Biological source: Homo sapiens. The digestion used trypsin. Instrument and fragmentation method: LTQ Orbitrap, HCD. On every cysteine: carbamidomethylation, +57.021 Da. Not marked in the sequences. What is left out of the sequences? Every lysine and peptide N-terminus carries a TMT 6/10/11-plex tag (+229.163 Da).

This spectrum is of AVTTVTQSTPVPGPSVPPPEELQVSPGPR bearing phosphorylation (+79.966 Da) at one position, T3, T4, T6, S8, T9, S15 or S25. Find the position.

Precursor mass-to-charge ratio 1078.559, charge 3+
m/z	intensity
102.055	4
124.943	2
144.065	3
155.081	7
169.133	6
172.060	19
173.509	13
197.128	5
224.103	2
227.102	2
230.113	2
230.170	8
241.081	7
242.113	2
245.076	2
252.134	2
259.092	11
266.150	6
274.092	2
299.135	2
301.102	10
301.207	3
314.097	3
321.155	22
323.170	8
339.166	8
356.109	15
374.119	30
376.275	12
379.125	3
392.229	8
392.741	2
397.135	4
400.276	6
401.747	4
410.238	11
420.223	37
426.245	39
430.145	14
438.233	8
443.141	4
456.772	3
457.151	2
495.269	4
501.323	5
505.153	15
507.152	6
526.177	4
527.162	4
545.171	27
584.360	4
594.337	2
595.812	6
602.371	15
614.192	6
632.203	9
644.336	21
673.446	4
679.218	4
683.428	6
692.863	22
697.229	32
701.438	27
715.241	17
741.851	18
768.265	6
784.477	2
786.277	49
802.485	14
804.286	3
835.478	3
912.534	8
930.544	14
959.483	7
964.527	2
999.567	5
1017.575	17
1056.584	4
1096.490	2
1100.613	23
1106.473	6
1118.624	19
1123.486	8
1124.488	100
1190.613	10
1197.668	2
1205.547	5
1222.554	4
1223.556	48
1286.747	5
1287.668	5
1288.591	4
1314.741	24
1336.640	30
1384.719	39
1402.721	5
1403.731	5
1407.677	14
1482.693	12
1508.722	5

S25 carries the modification: AVTTVTQSTPVPGPSVPPPEELQVS[+79.9663]PGPR. S25, not S15, is consistent with y13++ at 741.851, y11+ at 1288.591 and y13+ at 1482.693. What is seen for y13++ at 741.851, b9+ at 1118.624 and b11+ at 1314.741 fits S25 and does not fit T9. The observation of y13++ at 741.851, b9+ at 1118.624 and b11+ at 1314.741 is consistent with S25 and inconsistent with S8.

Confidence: confident, 99%
Identified fragments:
102.055 → imm E
224.103 → GPS-H2O internal
230.170 → cleaved tag
242.113 → GPS internal
252.134 → PGP internal
301.207 → b1+
339.166 → PGPS internal
400.276 → b2+
426.245 → y4+
438.233 → PGPSV internal
495.269 → y5-H3PO4+
501.323 → b3+
584.360 → b4-H2O+
594.337 → y6-H3PO4+
595.812 → y11-H3PO4++
602.371 → b4+
644.336 → y12-H3PO4++
673.446 → a5+
683.428 → b5-H2O+
692.863 → y13-H3PO4++
701.438 → b5+
741.851 → y13++
784.477 → b6-H2O+
802.485 → b6+
835.478 → y8-H3PO4+
912.534 → b7-H2O+
930.544 → b7+
964.527 → y9-H3PO4+
999.567 → b8-H2O+
1017.575 → b8+
1100.613 → b9-H2O+
1118.624 → b9+
1190.613 → y11-H3PO4+
1197.668 → b10-H2O+
1286.747 → a11+
1287.668 → y12-H3PO4+
1288.591 → y11+
1314.741 → b11+
1384.719 → y13-H3PO4+
1482.693 → y13+